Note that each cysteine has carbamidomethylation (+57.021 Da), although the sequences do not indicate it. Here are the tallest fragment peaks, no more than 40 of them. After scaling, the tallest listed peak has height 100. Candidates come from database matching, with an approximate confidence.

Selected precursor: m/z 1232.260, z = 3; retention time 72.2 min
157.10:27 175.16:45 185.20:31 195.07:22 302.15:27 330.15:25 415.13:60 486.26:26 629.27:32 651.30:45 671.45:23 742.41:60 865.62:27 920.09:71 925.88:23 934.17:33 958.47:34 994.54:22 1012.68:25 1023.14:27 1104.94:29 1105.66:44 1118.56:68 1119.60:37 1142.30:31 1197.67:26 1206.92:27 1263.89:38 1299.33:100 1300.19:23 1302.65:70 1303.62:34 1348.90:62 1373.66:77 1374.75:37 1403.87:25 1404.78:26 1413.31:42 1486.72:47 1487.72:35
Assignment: no confident match

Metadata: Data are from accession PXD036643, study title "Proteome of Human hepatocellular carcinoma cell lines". The biological source of the sample is Homo sapiens. Sample details: run type: fraction series; strain: HCCLM3; material: cultured cells; health: hepatocellular carcinoma; medium: DMEM with 10% fetal bovine serum; extract: whole-cell lysate tryptic peptides, high-pH reversed-phase fractionated; fraction: 5. Protease for the digest: trypsin. Setup: Q Exactive HF, HCD. Fragment m/z values are accurate only to about 0.5.